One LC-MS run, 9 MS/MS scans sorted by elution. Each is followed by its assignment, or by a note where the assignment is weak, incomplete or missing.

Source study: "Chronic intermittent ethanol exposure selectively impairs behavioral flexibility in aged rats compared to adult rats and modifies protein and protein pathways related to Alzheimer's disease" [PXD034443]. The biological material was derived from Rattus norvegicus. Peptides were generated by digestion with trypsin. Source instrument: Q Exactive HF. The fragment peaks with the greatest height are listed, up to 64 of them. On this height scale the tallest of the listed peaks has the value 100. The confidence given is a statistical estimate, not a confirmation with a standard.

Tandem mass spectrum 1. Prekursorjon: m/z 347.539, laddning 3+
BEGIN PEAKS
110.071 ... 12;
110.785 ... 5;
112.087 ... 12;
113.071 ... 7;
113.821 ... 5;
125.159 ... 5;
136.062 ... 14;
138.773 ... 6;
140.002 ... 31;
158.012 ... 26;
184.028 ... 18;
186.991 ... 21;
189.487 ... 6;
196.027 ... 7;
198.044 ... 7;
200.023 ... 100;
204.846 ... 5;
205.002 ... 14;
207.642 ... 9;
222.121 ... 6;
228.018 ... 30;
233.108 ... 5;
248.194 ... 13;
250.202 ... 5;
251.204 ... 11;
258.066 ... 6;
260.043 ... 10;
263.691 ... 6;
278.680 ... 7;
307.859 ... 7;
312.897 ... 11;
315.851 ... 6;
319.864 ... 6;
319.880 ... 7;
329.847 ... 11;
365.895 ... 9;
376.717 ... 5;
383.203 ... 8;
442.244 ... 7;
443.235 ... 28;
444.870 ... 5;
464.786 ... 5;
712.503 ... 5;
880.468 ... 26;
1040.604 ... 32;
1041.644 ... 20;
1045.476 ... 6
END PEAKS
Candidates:
* [TMTpro]-HRPGGGR, 60%
Fragment assignments: [(1040.604, "precursor"), (443.235, "y5"), (112.087, "imm(R-NH3)"), (110.071, "imm(H)"), (222.121, "y5²⁺")]

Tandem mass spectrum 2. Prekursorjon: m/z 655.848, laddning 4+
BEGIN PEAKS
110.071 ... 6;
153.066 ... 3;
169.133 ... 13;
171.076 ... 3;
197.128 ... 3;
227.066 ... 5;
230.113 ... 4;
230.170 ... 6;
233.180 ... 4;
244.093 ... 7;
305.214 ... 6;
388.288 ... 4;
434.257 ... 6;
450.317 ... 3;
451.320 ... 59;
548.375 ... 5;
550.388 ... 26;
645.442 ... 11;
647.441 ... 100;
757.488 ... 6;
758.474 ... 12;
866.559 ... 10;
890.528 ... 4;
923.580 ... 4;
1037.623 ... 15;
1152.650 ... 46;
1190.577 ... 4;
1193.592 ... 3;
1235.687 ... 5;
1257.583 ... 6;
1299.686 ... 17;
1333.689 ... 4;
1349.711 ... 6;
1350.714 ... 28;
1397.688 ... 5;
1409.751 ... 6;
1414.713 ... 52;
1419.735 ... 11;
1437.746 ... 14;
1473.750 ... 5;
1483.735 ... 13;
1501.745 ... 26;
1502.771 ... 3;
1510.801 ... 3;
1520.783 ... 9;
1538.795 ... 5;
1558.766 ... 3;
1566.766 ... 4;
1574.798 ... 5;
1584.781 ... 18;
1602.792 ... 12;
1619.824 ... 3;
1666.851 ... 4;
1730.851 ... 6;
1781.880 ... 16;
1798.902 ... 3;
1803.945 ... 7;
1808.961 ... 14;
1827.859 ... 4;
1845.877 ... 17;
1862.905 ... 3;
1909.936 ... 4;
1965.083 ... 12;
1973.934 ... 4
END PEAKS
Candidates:
* [TMTpro]-EK[TMTpro]GNDM[Oxidation]DSTQDQPVK[TMTpro], 99%
Mods: a TMTpro tag on the N-terminus, a TMTpro tag on K2, oxidation on M6 and a TMTpro tag on K15
Chemical formula: C91[13C]21H185N23[15N]6O39S
Backbone bonds with an ion: 14 of 14
Residues the ladder does not order: none
Fragment assignments: [(647.441, "y3"), (451.320, "y1"), (1414.713, "b7"), (1152.650, "b5"), (1350.714, "b7-CH4SO"), (550.388, "y2"), (1501.745, "b8"), (1584.781, "b9-H2O"), (1845.877, "b11"), (1299.686, "b6"), (1781.880, "b11-CH4SO"), (1037.623, "b4"), (1437.746, "b8-CH4SO"), (169.133, "int. PV-CO"), (1483.735, "b8-H2O"), (1602.792, "b9"), (758.474, "y4-NH3"), (866.559, "b2"), (244.093, "int. QD"), (305.214, "whole tag"), (434.257, "b1"), (1730.851, "b10"), (757.488, "y4-H2O"), (1538.795, "b9-CH4SO"), (1235.687, "b6-CH4SO"), (1397.688, "b7-NH3"), (1574.798, "a9"), (1473.750, "a8"), (923.580, "b3"), (1827.859, "b11-H2O"), (890.528, "y5"), (1973.934, "b12"), (1666.851, "b10-CH4SO"), (230.113, "int. TQ"), (1909.936, "b12-CH4SO"), (197.128, "int. PV")]

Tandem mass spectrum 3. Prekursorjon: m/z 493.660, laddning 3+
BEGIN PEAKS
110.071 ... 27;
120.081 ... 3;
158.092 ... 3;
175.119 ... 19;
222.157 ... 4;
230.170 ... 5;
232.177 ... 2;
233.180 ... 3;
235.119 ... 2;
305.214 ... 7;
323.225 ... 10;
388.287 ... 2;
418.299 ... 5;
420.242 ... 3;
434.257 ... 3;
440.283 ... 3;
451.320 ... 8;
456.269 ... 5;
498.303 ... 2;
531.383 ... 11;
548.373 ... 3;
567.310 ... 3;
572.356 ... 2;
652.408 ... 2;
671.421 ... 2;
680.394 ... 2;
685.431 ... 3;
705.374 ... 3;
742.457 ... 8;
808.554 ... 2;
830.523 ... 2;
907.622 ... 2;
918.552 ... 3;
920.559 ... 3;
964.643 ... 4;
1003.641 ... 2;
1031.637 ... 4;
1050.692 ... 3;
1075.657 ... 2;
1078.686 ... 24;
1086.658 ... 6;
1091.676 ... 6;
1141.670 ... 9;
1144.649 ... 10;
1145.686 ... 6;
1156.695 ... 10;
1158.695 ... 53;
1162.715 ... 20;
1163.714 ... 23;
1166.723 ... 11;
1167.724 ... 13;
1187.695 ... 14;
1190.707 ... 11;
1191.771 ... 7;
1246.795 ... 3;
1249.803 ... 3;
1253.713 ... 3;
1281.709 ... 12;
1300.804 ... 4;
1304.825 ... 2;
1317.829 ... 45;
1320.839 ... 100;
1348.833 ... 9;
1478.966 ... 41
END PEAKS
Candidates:
* [TMTpro]-K[TMTpro]AVGNILR, 90%
Mods: a TMTpro tag on the N-terminus and a TMTpro tag on K1
Chemical formula: C54[13C]14H121N15[15N]4O16
Backbone bonds with an ion: 7 of 7
Residues the ladder does not order: none
Fragment assignments: [(1478.966, "precursor"), (1078.686, "b5"), (175.119, "y1"), (742.457, "y7"), (305.214, "whole tag"), (1191.771, "b6"), (964.643, "b4"), (158.092, "y1-NH3"), (1050.692, "a5"), (808.554, "b2"), (671.421, "y6"), (572.356, "y5"), (907.622, "b3"), (498.303, "y4-NH3")]

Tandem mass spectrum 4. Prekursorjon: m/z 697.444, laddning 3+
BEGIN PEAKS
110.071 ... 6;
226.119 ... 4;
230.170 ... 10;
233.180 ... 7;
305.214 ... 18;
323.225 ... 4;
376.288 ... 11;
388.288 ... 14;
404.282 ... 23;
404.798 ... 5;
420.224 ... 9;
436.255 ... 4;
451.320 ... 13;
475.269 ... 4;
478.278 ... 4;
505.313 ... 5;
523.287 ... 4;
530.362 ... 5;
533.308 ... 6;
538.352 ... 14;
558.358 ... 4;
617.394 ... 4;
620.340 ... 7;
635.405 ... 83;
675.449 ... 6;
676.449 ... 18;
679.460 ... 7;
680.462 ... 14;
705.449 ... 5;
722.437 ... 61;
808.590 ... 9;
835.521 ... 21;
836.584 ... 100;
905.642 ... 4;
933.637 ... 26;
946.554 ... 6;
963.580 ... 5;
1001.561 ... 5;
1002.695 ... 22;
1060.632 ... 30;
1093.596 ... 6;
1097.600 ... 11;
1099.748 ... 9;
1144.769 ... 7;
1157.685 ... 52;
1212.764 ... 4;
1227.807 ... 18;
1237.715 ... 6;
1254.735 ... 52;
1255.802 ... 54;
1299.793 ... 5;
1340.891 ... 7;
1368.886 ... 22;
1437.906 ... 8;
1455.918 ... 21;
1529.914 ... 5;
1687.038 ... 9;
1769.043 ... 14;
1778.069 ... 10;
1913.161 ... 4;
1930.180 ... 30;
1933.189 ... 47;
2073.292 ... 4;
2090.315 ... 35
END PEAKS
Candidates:
* [TMTpro]-VK[TMTpro]PPPQISPSK[TMTpro], 99%
Mods: a TMTpro tag on the N-terminus, a TMTpro tag on K2 and a TMTpro tag on K11
Chemical formula: C78[13C]21H167N17[15N]6O24
Backbone bonds with an ion: 10 of 10
Residues the ladder does not order: none
Fragment assignments: [(836.584, "b2"), (635.405, "y3"), (722.437, "y4"), (1255.802, "b6"), (1254.735, "y9"), (1157.685, "y8"), (2090.315, "precursor"), (1060.632, "y7"), (933.637, "b3"), (404.282, "b1"), (1368.886, "b7"), (1455.918, "b8"), (835.521, "y5"), (305.214, "whole tag"), (1227.807, "a6"), (538.352, "y2"), (451.320, "y1"), (376.288, "a1"), (1687.038, "y10"), (808.590, "a2"), (420.224, "int. PPPQ"), (1437.906, "b8-H2O"), (1340.891, "a7"), (620.340, "int. PPPQIS"), (533.308, "int. PPPQI"), (946.554, "y6-NH3"), (1237.715, "y9-NH3"), (963.580, "y6"), (530.362, "int. K[TMTpro]P"), (226.119, "int. PQ"), (436.255, "int. PPQI"), (617.394, "y3-H2O"), (523.287, "int. PPQIS"), (905.642, "a3")]

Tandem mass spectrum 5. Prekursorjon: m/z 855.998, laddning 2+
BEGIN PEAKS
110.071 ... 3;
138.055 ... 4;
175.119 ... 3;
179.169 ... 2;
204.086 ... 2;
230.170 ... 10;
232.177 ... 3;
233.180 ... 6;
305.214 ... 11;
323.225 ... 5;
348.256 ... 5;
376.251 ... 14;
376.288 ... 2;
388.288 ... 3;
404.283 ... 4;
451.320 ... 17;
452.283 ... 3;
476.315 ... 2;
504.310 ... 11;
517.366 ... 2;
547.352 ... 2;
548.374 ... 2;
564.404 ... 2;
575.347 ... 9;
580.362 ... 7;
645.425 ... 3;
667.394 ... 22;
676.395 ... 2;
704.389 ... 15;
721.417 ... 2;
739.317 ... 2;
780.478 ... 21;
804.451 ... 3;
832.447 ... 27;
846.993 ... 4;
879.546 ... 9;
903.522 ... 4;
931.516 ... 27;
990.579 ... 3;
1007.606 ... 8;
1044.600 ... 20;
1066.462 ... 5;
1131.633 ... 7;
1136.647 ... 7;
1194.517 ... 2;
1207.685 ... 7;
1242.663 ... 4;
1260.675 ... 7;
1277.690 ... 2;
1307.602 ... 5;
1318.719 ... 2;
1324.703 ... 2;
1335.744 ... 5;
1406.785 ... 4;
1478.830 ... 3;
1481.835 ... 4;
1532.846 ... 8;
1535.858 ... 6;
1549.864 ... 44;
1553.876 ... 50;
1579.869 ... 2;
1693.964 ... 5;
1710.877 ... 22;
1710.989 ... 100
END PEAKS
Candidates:
* [TMTpro]-AQAEQVLSEK[TMTpro], 99%
Mods: a TMTpro tag on the N-terminus and a TMTpro tag on K10
Chemical formula: C62[13C]14H129N15[15N]4O24
Backbone bonds with an ion: 9 of 9
Residues the ladder does not order: none
Fragment assignments: [(1710.989, "precursor"), (931.516, "b6"), (832.447, "b5"), (667.394, "y3"), (780.478, "y4"), (1044.600, "b7"), (451.320, "y1"), (704.389, "b4"), (376.251, "b1"), (504.310, "b2"), (305.214, "whole tag"), (879.546, "y5"), (575.347, "b3"), (1007.606, "y6"), (580.362, "y2"), (1131.633, "b8"), (1207.685, "y8"), (1260.675, "b9"), (1136.647, "y7"), (1335.744, "y9"), (348.256, "a1"), (846.993, "precursor-H2O²⁺"), (1242.663, "b9-H2O"), (903.522, "a6"), (804.451, "a5"), (990.579, "y6-NH3"), (676.395, "a4"), (1318.719, "y9-NH3"), (547.352, "a3"), (476.315, "a2")]

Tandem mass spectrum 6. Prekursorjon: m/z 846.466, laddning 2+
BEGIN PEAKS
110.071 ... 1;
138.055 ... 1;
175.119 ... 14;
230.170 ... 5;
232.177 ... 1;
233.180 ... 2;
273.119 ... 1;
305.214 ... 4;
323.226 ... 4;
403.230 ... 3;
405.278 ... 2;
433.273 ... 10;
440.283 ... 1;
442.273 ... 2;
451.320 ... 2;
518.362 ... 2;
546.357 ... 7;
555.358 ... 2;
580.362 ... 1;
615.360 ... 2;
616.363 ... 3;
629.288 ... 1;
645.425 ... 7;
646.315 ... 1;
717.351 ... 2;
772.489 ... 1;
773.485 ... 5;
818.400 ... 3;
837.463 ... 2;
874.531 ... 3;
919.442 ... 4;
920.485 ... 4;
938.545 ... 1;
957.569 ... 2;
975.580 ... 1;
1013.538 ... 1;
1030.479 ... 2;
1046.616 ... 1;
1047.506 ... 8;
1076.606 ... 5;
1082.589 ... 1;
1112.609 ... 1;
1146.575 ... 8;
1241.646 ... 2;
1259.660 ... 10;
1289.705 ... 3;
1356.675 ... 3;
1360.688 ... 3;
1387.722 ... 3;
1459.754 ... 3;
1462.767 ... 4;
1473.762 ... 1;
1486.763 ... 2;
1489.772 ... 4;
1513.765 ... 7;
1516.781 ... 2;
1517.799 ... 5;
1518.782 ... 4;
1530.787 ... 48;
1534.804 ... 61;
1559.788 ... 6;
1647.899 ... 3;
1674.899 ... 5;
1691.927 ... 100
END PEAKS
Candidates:
* [TMTpro]-QLVQTTANELDR, 99%
Mods: a TMTpro tag on the N-terminus
Chemical formula: C65[13C]7H123N19[15N]2O25
Backbone bonds with an ion: 9 of 11
Residues the ladder does not order: N8-E9, L10-D11
Fragment assignments: [(1691.927, "precursor"), (175.119, "y1"), (1259.660, "y11"), (433.273, "b1"), (1146.575, "y10"), (1047.506, "y9"), (645.425, "b3"), (546.357, "b2"), (773.485, "b4"), (305.214, "whole tag"), (919.442, "y8"), (1289.705, "b9"), (403.230, "y3"), (818.400, "y7"), (874.531, "b5"), (1241.646, "y11-H2O"), (837.463, "precursor-H2O²⁺"), (405.278, "a1"), (957.569, "b6-H2O"), (717.351, "y6"), (1030.479, "y9-NH3"), (518.362, "a2"), (975.580, "b6"), (1046.616, "b7"), (646.315, "y5"), (629.288, "y5-NH3"), (273.119, "y2-NH3")]

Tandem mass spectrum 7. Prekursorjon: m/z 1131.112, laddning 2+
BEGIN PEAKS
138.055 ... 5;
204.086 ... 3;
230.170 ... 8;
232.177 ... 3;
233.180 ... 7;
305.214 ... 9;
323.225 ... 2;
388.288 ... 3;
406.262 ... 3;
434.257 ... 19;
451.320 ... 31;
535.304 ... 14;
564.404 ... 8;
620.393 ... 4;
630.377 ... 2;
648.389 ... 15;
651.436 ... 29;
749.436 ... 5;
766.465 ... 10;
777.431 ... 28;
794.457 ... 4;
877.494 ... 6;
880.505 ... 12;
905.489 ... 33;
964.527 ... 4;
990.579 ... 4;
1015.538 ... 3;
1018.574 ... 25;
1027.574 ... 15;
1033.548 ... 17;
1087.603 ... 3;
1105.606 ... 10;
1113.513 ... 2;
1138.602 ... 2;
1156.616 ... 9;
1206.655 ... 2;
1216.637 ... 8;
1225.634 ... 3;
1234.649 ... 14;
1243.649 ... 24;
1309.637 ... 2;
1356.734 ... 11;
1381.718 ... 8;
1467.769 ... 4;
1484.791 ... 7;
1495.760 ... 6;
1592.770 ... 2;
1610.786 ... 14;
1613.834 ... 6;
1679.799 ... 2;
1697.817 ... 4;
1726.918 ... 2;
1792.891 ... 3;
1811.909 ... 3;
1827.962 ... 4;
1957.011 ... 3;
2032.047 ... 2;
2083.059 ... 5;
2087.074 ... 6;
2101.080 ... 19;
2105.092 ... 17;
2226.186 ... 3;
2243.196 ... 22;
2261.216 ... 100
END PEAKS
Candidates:
* [TMTpro]-ETLEQLSEFNDSLK[TMTpro], 99%
Mods: a TMTpro tag on the N-terminus and a TMTpro tag on K14
Chemical formula: C87[13C]14H163N19[15N]4O34
Backbone bonds with an ion: 13 of 13
Residues the ladder does not order: none
Fragment assignments: [(2261.216, "precursor"), (905.489, "b5"), (451.320, "y1"), (651.436, "y3"), (777.431, "b4"), (1018.574, "b6"), (1243.649, "y8"), (434.257, "b1"), (1027.574, "y6"), (648.389, "b3"), (535.304, "b2"), (1234.649, "b8"), (1610.786, "b11"), (880.505, "y5"), (1356.734, "y9"), (1105.606, "b7"), (766.465, "y4"), (305.214, "whole tag"), (1156.616, "y7"), (564.404, "y2"), (1216.637, "b8-H2O"), (1381.718, "b9"), (1484.791, "y10"), (1613.834, "y11"), (1495.760, "b10"), (877.494, "a5"), (749.436, "y4-NH3"), (620.393, "a3"), (1467.769, "y10-NH3"), (1827.962, "y13"), (1697.817, "b12"), (990.579, "a6"), (1087.603, "b7-H2O"), (1225.634, "y8-H2O"), (406.262, "a1"), (1792.891, "b13-H2O"), (1726.918, "y12"), (1592.770, "b11-H2O"), (630.377, "b3-H2O"), (1679.799, "b12-H2O"), (1206.655, "a8"), (1138.602, "y7-H2O")]

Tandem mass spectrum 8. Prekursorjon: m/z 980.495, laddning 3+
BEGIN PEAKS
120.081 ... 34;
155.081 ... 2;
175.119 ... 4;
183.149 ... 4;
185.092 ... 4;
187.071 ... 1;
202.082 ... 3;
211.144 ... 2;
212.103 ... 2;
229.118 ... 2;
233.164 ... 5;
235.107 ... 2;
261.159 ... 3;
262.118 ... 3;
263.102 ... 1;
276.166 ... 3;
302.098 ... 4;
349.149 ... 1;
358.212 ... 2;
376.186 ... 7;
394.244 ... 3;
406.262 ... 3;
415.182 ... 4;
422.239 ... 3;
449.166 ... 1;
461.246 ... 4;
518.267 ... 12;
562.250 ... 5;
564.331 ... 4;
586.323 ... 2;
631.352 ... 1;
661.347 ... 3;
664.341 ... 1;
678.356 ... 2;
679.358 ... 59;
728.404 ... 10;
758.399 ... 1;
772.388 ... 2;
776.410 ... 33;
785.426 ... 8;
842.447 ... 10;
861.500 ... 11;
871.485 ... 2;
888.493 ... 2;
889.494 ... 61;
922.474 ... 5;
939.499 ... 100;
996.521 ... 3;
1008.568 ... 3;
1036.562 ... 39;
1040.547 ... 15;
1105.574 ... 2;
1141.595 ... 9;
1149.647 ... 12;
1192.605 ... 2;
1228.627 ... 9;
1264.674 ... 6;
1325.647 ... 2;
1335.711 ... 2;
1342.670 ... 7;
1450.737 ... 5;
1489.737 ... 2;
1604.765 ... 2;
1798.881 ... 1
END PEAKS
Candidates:
* [TMTpro]-TGTDPIFIDADFNSTTPGGPIGGQTR, 99%
Mods: a TMTpro tag on the N-terminus
Chemical formula: C122[13C]7H200N32[15N]2O44
Backbone bonds with an ion: 23 of 25
Residues the ladder does not order: G2-T3, G23-Q24
Fragment assignments: [(939.499, "y10"), (889.494, "b6"), (679.358, "b4"), (1036.562, "b7"), (120.081, "imm(F)"), (776.410, "b5"), (1040.547, "y11"), (518.267, "y5"), (1149.647, "b8"), (861.500, "a6"), (728.404, "y7"), (842.447, "y9"), (1141.595, "y12"), (1228.627, "y13"), (785.426, "y8"), (1342.670, "y14"), (376.186, "int. FID"), (1264.674, "b9"), (922.474, "y10-NH3"), (1450.737, "b11"), (233.164, "int. IF-CO"), (461.246, "y4"), (183.149, "int. PI-CO"), (564.331, "b3"), (302.098, "int. DAD"), (175.119, "y1"), (415.182, "int. IDAD"), (1008.568, "a7"), (406.262, "b1"), (661.347, "b4-H2O"), (261.159, "int. IF"), (422.239, "int. PGGPI"), (276.166, "y2"), (262.118, "int. FN"), (202.082, "int. NS"), (1489.737, "y15"), (229.118, "int. ID"), (212.103, "int. PGG"), (586.323, "int. PIFID"), (1335.711, "b10"), (1604.765, "y16"), (155.081, "int. PG"), (235.107, "int. DF-CO"), (1325.647, "y14-NH3"), (358.212, "int. PIF"), (871.485, "b6-H2O"), (211.144, "int. PI"), (631.352, "y6"), (758.399, "b5-H2O"), (187.071, "int. DA"), (449.166, "int. DADF"), (349.149, "int. FNS"), (1798.881, "b14"), (263.102, "int. DF")]

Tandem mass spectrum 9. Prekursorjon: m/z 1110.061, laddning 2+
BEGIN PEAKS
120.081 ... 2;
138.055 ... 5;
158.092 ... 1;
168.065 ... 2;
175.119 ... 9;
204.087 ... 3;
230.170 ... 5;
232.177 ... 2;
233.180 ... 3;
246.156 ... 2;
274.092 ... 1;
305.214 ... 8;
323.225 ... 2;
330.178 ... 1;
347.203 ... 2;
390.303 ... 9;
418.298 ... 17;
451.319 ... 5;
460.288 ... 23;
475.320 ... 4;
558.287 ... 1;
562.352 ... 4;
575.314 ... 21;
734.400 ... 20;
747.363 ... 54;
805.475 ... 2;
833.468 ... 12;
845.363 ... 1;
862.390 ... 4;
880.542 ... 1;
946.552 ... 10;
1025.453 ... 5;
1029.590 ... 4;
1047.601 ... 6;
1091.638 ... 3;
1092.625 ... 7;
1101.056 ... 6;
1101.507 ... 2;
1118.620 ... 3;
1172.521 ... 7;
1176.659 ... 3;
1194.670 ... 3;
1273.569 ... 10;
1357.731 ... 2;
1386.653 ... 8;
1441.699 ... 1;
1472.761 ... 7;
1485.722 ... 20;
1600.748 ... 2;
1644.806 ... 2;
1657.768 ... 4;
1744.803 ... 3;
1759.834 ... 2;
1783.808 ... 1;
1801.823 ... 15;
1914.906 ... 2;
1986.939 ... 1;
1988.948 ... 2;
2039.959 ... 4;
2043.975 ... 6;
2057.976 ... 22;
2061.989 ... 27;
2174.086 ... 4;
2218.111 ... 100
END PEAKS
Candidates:
* [TMTpro]-IGSGDVLTFYDGDDLTAR, 99%
Mods: a TMTpro tag on the N-terminus
Chemical formula: C91[13C]7H152N22[15N]2O34
Backbone bonds with an ion: 16 of 17
Residues the ladder does not order: G12-D13
Fragment assignments: [(747.363, "y7"), (460.288, "y4"), (575.314, "y5"), (1485.722, "y13"), (734.400, "b5"), (418.298, "b1"), (1801.823, "y17"), (833.468, "b6"), (946.552, "b7"), (1273.569, "y11"), (390.303, "a1"), (175.119, "y1"), (305.214, "whole tag"), (1386.653, "y12"), (1472.761, "b11"), (1172.521, "y10"), (1047.601, "b8"), (1101.056, "precursor-H2O²⁺"), (1025.453, "y9"), (862.390, "y8"), (1657.768, "y15"), (475.320, "b2"), (1029.590, "b8-H2O"), (562.352, "b3"), (1744.803, "y16"), (1194.670, "b9"), (1176.659, "b9-H2O"), (1600.748, "y14"), (1759.834, "b14"), (1644.806, "b13"), (1357.731, "b10"), (347.203, "y3"), (246.156, "y2"), (805.475, "a6"), (120.081, "imm(F)"), (330.178, "y3-NH3"), (845.363, "y8-NH3"), (1783.808, "y17-H2O"), (158.092, "y1-NH3"), (558.287, "y5-NH3")]